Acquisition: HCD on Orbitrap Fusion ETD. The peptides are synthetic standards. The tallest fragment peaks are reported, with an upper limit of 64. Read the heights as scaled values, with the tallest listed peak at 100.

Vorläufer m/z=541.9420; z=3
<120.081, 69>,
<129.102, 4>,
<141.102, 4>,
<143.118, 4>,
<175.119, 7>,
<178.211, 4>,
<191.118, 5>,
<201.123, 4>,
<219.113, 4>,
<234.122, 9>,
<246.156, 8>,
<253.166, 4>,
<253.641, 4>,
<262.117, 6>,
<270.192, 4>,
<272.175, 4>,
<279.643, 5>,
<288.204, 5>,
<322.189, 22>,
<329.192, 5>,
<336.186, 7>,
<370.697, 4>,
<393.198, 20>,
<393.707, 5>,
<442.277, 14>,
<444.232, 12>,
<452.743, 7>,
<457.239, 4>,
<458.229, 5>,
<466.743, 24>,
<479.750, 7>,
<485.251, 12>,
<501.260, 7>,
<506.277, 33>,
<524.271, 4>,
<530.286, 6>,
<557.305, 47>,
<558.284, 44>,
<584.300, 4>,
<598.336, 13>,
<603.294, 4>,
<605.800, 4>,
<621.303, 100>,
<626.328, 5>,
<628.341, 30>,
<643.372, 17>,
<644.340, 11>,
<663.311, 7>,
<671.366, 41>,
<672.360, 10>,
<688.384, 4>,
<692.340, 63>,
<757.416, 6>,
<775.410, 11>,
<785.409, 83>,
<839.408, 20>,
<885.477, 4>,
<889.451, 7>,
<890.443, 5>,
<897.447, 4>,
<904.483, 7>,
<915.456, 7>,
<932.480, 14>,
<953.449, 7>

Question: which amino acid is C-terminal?
R, arginine.

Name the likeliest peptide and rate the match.
LRAC[+57.0215]GLNFADLM[+15.9949]AR (prob. 0.99)

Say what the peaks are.
175.119: y1
246.156: y2
506.277: y4
253.641: y4 2+
621.303: y5
692.340: y6
839.408: y7
953.449: y8
270.192: b2
501.260: b4
558.284: b5
279.643: b5 2+
671.366: b6
336.186: b6 2+
785.409: b7
932.480: b8
466.743: b8 2+
329.192: y3-CH4SO
442.277: y4-CH4SO
603.294: y5-H2O
628.341: y6-CH4SO
775.410: y7-CH4SO
889.451: y8-CH4SO
253.166: b2-NH3
915.456: b8-NH3
458.229: b8-NH3 2+
530.286: a5
643.372: a6
757.416: a7
904.483: a8
191.118: internal FA-CO
219.113: internal FA
234.122: internal NF-CO
262.117: internal NF
120.081: immonium F
672.360: b6 isotope
890.443: y8-CH4SO isotope
Likely also present: LRASESPSSLIFYR, 3+, precursor 542.63. Ions: y3 485.251, b5 557.305, y4 598.336, b6 644.340, y7 885.477